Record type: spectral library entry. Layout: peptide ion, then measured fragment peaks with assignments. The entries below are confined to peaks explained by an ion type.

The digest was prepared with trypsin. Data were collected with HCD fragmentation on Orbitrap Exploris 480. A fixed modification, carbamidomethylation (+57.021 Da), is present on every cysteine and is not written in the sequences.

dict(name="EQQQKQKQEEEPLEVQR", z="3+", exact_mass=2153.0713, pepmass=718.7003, x=np.array([101.0710,102.0552,175.1191,240.0985,241.0796,257.1256,258.1085,368.1518,371.2170,402.2456,504.7657,531.2895,578.2919,625.2896,633.8095,642.8127,692.8621,698.3312,698.8202,712.6955,741.4272,752.3755,820.9303,870.4719,876.4462,884.9652,898.4749,940.4889,948.9918,999.5093,1128.5588]), RelativeIntensity=np.array([158,209,143,271,80,72,158,113,251,97,83,121,91,73,77,92,112,135,105,813,999,128,142,233,83,110,70,144,155,223,208]), assignment=["immonium Q","a1","y1","b2-H2O","b2-NH3","int QQ","b2","b3-H2O","y6(2+)","y3","b8-H2O(2+)","y4","b9(2+)","b5-NH3","b10-H2O(2+)","b10(2+)","y11(2+)","b11-H2O(2+)","b11-NH3(2+)","parent-H2O(3+)","y6","b6-H2O","y13(2+)","y7","y14-NH3(2+)","y14(2+)","b7","y15-NH3(2+)","y15(2+)","y8","y9"])
Estimated confidence: 0.99